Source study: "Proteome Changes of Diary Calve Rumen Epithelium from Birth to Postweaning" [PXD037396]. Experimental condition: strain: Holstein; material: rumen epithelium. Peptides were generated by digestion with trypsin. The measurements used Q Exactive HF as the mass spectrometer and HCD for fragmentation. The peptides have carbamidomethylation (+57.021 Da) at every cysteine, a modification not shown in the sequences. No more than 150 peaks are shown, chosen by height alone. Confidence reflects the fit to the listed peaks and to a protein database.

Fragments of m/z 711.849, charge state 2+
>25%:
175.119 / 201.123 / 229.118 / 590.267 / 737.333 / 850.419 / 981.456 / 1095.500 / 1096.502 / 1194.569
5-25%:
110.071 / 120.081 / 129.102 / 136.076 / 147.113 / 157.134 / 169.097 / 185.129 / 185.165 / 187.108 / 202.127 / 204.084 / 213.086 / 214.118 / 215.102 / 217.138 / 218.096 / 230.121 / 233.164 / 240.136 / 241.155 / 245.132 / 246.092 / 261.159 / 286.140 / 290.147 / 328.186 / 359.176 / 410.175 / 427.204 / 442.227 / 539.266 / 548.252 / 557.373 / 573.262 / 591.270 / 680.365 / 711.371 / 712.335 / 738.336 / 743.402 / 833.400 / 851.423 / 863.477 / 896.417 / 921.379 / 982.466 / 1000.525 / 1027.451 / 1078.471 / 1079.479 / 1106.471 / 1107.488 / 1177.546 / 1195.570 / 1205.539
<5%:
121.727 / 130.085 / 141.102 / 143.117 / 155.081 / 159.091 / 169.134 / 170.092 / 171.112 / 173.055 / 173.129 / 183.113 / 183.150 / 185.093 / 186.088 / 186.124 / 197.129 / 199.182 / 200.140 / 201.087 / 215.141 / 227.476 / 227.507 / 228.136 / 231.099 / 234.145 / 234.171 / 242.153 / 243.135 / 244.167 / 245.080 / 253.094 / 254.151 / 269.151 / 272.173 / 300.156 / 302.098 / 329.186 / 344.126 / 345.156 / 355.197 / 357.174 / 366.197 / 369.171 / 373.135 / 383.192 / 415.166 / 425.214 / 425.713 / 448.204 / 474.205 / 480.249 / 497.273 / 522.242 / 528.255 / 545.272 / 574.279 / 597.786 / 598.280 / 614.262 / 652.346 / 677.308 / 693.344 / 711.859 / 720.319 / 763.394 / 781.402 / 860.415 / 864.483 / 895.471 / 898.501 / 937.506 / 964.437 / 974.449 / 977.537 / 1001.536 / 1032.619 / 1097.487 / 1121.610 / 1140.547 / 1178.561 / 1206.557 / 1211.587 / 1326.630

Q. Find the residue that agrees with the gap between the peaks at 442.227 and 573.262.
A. The gap amounts to 131.035; the matching residue is methionine (M) at residue mass 131.040.

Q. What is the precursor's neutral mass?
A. Computed: 1421.683 Da. Method: (m/z − 1.00728) × 2.

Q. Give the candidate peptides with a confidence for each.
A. DLVNMLFYHDR
Certainty: almost certain

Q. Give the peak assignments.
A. 175.119 y1 +R; 290.147 y2 +D; 427.204 y3 +H; 590.267 y4 +Y; 737.333 y5 +F; 369.171 y5²⁺; 850.419 y6 +L; 981.456 y7 +M; 1095.500 y8 +N; 548.252 y8²⁺; 1194.569 y9 +V; 597.786 y9²⁺; 229.118 b2 +DL; 328.186 b3 +V; 442.227 b4 +N; 573.262 b5 +M; 410.175 y3-NH3; 833.400 y6-NH3; 964.437 y7-NH3; 1078.471 y8-NH3; 1177.546 y9-NH3; 201.123 a2; 545.272 a5; 186.124 internal VN-CO; 214.118 internal VN; 217.138 internal ML-CO; 218.096 internal NM-CO; 233.164 internal LF-CO; 245.132 internal ML; 246.092 internal NM; 253.094 internal HD; 261.159 internal LF; 345.156 internal VNM; 359.176 internal NML; 110.071 imm. H; 120.081 imm. F; 136.076 imm. Y; 202.127 a2 13C; 230.121 b2 13C; 591.270 y4 13C; 738.336 y5 13C; 851.423 y6 13C; 982.466 y7 13C; 1079.479 y8-NH3 13C; 1096.502 y8 13C; 1195.570 y9 13C

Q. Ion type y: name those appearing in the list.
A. y1, y2, y3, y4, y5, y6, y7, y8 and y9.

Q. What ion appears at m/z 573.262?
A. That peak, m/z 573.262, is b5: the first 5 residues (DLVNM), charge 1+.

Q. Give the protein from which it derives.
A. Glycogen phosphorylase, liver form (PYGL, Q0VCM4), residues 761 to 771.